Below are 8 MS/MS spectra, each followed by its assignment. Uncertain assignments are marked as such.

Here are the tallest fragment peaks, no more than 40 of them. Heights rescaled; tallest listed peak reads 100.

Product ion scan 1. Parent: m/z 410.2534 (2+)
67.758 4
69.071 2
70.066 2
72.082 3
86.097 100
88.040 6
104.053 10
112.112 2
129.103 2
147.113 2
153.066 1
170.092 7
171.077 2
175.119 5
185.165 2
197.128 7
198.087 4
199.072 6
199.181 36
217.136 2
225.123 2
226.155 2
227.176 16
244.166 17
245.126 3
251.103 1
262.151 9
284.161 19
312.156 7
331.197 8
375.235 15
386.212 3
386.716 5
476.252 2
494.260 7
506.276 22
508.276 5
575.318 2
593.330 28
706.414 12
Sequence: ILVYSPK
Match probability: 99%
Peaks accounted for:
67.758 4 none
69.071 2 none
70.066 2 imm P
72.082 3 imm V
86.097 100 imm L/I
88.040 6 none
104.053 10 none
112.112 2 none
129.103 2 y1-H2O
147.113 2 y1
153.066 1 none
170.092 7 none
171.077 2 none
175.119 5 none
185.165 2 none
197.128 7 none
198.087 4 none
199.072 6 none
199.181 36 a2
217.136 2 none
225.123 2 none
226.155 2 y2-H2O
227.176 16 b2
244.166 17 y2
245.126 3 none
251.103 1 int. YS
262.151 9 none
284.161 19 none
312.156 7 none
331.197 8 y3
375.235 15 none
386.212 3 none
386.716 5 none
476.252 2 y4-H2O
494.260 7 y4
506.276 22 none
508.276 5 none
575.318 2 y5-H2O
593.330 28 y5
706.414 12 y6

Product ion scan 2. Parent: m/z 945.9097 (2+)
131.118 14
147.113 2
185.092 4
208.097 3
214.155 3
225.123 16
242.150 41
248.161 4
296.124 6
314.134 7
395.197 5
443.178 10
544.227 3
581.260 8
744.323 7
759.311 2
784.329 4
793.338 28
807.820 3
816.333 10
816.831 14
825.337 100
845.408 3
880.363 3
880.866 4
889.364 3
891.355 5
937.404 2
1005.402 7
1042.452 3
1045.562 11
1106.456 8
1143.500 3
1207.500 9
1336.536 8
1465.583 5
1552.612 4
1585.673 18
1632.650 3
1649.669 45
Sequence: IQPSEETTNM(+15.99)YGEM(+15.99)TK
Match probability: 99%
Peaks accounted for:
131.118 14 none
147.113 2 y1
185.092 4 int. PS
208.097 3 none
214.155 3 a2
225.123 16 b2-NH3
242.150 41 b2
248.161 4 y2
296.124 6 int. PSE-H2O
314.134 7 int. PSE
395.197 5 y3
443.178 10 int. PSEE
544.227 3 int. PSEET
581.260 8 y5
744.323 7 y6
759.311 2 none
784.329 4 none
793.338 28 y14-CH4SO 2+
807.820 3 none
816.333 10 y14-H2O 2+
816.831 14 y14-NH3 2+
825.337 100 y14 2+
845.408 3 none
880.363 3 y15-H2O 2+
880.866 4 y15-H2O 2+ iso1
889.364 3 y15 2+
891.355 5 y7
937.404 2 prec-NH3 2+
1005.402 7 y8
1042.452 3 y9-CH4SO
1045.562 11 none
1106.456 8 y9
1143.500 3 y10-CH4SO
1207.500 9 y10
1336.536 8 y11
1465.583 5 y12
1552.612 4 y13
1585.673 18 y14-CH4SO
1632.650 3 y14-NH3
1649.669 45 y14

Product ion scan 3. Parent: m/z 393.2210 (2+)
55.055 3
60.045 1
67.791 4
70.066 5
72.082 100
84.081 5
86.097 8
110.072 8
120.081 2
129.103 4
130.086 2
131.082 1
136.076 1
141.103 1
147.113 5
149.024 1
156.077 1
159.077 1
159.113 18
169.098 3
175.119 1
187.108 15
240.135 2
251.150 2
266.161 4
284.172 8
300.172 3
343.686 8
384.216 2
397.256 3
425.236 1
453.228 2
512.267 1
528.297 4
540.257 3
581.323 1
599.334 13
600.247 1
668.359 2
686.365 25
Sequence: VSAMLHK
Match probability: 99%
Peaks accounted for:
55.055 3 none
60.045 1 imm S
67.791 4 none
70.066 5 none
72.082 100 imm V
84.081 5 imm K-NH3
86.097 8 imm L/I
110.072 8 imm H
120.081 2 none
129.103 4 y1-H2O
130.086 2 y1-NH3
131.082 1 int. SA-CO
136.076 1 none
141.103 1 none
147.113 5 y1
149.024 1 none
156.077 1 none
159.077 1 int. SA
159.113 18 a2
169.098 3 b2-H2O
175.119 1 none
187.108 15 b2
240.135 2 b3-H2O
251.150 2 int. LH
266.161 4 y2-H2O
284.172 8 y2
300.172 3 y5 2+
343.686 8 y6 2+
384.216 2 prec-H2O 2+
397.256 3 y3
425.236 1 none
453.228 2 int. AMLH
512.267 1 none
528.297 4 y4
540.257 3 none
581.323 1 none
599.334 13 y5
600.247 1 none
668.359 2 y6-H2O
686.365 25 y6

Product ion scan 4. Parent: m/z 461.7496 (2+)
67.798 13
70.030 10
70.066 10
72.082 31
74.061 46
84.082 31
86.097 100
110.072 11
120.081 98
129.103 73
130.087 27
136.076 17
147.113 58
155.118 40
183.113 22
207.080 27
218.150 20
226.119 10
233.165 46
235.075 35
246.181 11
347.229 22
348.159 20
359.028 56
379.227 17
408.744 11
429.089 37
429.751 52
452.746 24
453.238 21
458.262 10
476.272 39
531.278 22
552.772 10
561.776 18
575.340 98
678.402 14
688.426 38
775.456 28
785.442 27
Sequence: M(+15.99)SIVETVK
Match probability: 99%
Peaks accounted for:
67.798 13 none
70.030 10 none
70.066 10 none
72.082 31 imm V
74.061 46 imm T
84.082 31 imm K-NH3
86.097 100 imm L/I
110.072 11 none
120.081 98 none
129.103 73 y1-H2O
130.087 27 y1-NH3
136.076 17 none
147.113 58 y1
155.118 40 none
183.113 22 none
207.080 27 a2
218.150 20 none
226.119 10 none
233.165 46 none
235.075 35 b2
246.181 11 y2
347.229 22 y3
348.159 20 b3
359.028 56 none
379.227 17 y7-H2O 2+
408.744 11 none
429.089 37 none
429.751 52 prec-CH4SO 2+
452.746 24 prec-H2O 2+
453.238 21 prec-NH3 2+
458.262 10 y4-H2O
476.272 39 y4
531.278 22 none
552.772 10 none
561.776 18 none
575.340 98 y5
678.402 14 none
688.426 38 y6
775.456 28 y7
785.442 27 none

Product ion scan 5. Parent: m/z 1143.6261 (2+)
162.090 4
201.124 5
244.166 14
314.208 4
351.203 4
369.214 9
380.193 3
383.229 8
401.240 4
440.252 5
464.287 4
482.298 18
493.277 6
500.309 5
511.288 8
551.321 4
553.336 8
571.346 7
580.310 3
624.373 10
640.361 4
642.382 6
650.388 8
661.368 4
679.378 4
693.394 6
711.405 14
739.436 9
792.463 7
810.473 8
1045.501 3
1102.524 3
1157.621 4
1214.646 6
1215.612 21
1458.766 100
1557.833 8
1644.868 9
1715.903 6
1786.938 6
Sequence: SLISVAASVPFGPQLEEFGIPK
Match probability: 99%
Peaks accounted for:
162.090 4 none
201.124 5 b2
244.166 14 y2
314.208 4 b3
351.203 4 none
369.214 9 none
380.193 3 none
383.229 8 b4-H2O
401.240 4 b4
440.252 5 none
464.287 4 none
482.298 18 b5-H2O
493.277 6 none
500.309 5 b5
511.288 8 none
551.321 4 none
553.336 8 b6-H2O
571.346 7 b6
580.310 3 none
624.373 10 b7-H2O
640.361 4 none
642.382 6 b7
650.388 8 none
661.368 4 none
679.378 4 none
693.394 6 none
711.405 14 b8-H2O
739.436 9 none
792.463 7 none
810.473 8 b9-H2O
1045.501 3 none
1102.524 3 none
1157.621 4 y10
1214.646 6 y11
1215.612 21 none
1458.766 100 y13
1557.833 8 y14
1644.868 9 y15
1715.903 6 y16
1786.938 6 y17

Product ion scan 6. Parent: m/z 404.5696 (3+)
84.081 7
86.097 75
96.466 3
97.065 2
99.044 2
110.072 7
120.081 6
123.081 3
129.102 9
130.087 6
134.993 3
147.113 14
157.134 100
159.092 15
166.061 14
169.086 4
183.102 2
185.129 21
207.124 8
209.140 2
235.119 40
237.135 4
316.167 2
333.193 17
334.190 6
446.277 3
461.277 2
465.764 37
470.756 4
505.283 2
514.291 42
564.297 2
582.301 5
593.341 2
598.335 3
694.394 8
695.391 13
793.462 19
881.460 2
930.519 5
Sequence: ALPHVTFIWK
Match probability: 99%
Peaks accounted for:
84.081 7 imm K-NH3
86.097 75 imm L/I
96.466 3 none
97.065 2 none
99.044 2 none
110.072 7 imm H
120.081 6 imm F
123.081 3 none
129.102 9 y1-H2O
130.087 6 y1-NH3
134.993 3 none
147.113 14 y1
157.134 100 a2
159.092 15 imm W
166.061 14 none
169.086 4 none
183.102 2 none
185.129 21 b2
207.124 8 int. PH-CO
209.140 2 int. HV-CO
235.119 40 int. PH
237.135 4 int. HV
316.167 2 y2-NH3
333.193 17 y2
334.190 6 int. PHV
446.277 3 y3
461.277 2 int. VTFI
465.764 37 y7 2+
470.756 4 none
505.283 2 y8-H2O 2+
514.291 42 y8 2+
564.297 2 none
582.301 5 int. PHVTF
593.341 2 y4
598.335 3 none
694.394 8 y5
695.391 13 int. PHVTFI
793.462 19 y6
881.460 2 none
930.519 5 y7

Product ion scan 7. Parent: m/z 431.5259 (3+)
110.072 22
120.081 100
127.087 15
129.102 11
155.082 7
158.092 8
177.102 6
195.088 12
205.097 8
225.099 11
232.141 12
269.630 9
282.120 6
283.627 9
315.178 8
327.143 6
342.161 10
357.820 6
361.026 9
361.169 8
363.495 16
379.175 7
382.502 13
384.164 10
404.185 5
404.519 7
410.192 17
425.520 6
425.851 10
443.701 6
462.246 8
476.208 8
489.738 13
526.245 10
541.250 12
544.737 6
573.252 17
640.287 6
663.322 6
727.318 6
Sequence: FGHSHSNFM(+15.99)GR
Match probability: 75%
Close rivals: FGHSHSNYMGR - 25%
Another sequence also explains some of the peaks.
Peaks accounted for under the best match:
110.072 22 imm H
120.081 100 imm F
127.087 15 none
129.102 11 none
155.082 7 none
158.092 8 y1-NH3
177.102 6 a2
195.088 12 int. GH
205.097 8 b2
225.099 11 int. HS
232.141 12 y2
269.630 9 none
282.120 6 int. GHS
283.627 9 b5 2+
315.178 8 y3-CH4SO
327.143 6 b6 2+
342.161 10 none
357.820 6 none
361.026 9 none
361.169 8 none
363.495 16 y9 3+
379.175 7 y3
382.502 13 y10 3+
384.164 10 b7 2+
404.185 5 none
404.519 7 none
410.192 17 prec-CH4SO 3+
425.520 6 prec-H2O 3+
425.851 10 prec-NH3 3+
443.701 6 none
462.246 8 y4-CH4SO
476.208 8 y8 2+
489.738 13 none
526.245 10 y4
541.250 12 y10-CH4SO 2+
544.737 6 y9 2+
573.252 17 y10 2+
640.287 6 y5
663.322 6 y6-CH4SO
727.318 6 y6

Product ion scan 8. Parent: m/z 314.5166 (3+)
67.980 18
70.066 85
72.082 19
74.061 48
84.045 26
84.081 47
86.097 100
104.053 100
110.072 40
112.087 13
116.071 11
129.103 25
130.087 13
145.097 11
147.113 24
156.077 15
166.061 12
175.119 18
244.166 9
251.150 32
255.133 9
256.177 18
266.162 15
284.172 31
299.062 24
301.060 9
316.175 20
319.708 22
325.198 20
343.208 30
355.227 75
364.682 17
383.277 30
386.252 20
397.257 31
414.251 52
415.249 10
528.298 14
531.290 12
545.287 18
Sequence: RVSAMLHK
Match probability: 99%
Peaks accounted for:
67.980 18 none
70.066 85 none
72.082 19 imm V
74.061 48 y1 2+
84.045 26 none
84.081 47 imm K-NH3
86.097 100 imm L/I
104.053 100 imm M
110.072 40 imm H
112.087 13 imm R-NH3
116.071 11 none
129.103 25 y1-H2O
130.087 13 y1-NH3
145.097 11 none
147.113 24 y1
156.077 15 none
166.061 12 none
175.119 18 none
244.166 9 none
251.150 32 int. LH
255.133 9 none
256.177 18 b2
266.162 15 y2-H2O
284.172 31 y2
299.062 24 none
301.060 9 none
316.175 20 none
319.708 22 none
325.198 20 b3-H2O
343.208 30 b3
355.227 75 none
364.682 17 none
383.277 30 none
386.252 20 none
397.257 31 y3
414.251 52 none
415.249 10 none
528.298 14 y4
531.290 12 none
545.287 18 b5

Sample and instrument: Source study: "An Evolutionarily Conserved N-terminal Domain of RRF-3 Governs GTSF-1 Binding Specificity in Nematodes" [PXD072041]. Species in the dataset: Caenorhabditis briggsae and Pristionchus pacificus. Experimental condition: material: whole animals (gravid adults); genotype: wild type; treatment: IgG control (rabbit IgG); time: adult; extract: immunoprecipitation. The proteins were cleaved with trypsin. MS/MS on Q Exactive Plus, fragmentation by HCD.